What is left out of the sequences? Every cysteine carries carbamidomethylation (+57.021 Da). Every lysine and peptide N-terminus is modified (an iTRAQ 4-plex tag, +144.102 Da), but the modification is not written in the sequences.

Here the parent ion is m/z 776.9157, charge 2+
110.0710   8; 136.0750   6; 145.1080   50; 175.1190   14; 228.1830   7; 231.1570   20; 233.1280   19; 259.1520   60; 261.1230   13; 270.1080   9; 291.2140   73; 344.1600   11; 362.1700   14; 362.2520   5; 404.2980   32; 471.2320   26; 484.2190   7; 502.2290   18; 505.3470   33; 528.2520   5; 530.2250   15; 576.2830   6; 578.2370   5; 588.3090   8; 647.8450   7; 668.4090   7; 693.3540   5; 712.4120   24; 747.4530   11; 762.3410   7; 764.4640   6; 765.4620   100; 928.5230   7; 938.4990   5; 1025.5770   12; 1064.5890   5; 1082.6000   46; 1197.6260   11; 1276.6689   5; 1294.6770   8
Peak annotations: {"291.2140": "y1 +K", "404.2980": "y2 +L", "505.3470": "y3 +T", "668.4090": "y4 +Y", "765.4620": "y5 +P", "928.5230": "y6 +Y", "1025.5770": "y7 +P", "1082.6000": "y8 +G", "1197.6260": "y9 +N[Deamidated]", "1294.6770": "y10 +P", "647.8450": "y10++", "259.1520": "b1 +N", "471.2320": "b3 +PN[Deamidated]", "528.2520": "b4 +G", "747.4530": "y5-H2O", "1064.5890": "y8-H2O", "1276.6689": "y10-H2O", "231.1570": "a1", "233.1280": "internal PY-CO", "261.1230": "internal PY", "270.1080": "internal PN[Deamidated]G", "344.1600": "internal PYT-H2O", "362.1700": "internal PYT", "530.2250": "internal PN[Deamidated]GPY", "136.0750": "imm. Y", "145.1080": "tag ion"}
Proposed sequence: NPN[Deamidated]GPYPYTLK, probability 0.99
Formula: C67[13C]6H109N15[15N]2O20 | Error: -0.5 ppm | Intensity explained: 83% | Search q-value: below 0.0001 | From protein: Heterogeneous nuclear ribonucleoprotein L (Hnrnpl, Q8R081) | Residues: 566-576 | Residues whose order the peaks leave open: none

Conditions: The biological material was derived from Mus musculus. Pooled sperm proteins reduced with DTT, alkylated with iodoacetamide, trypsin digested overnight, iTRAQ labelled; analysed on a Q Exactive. Sample conditions: material: sperm; itraq mix: Cmtm4 knockout and wild type. Protease: trypsin. Which instrument? Q Exactive.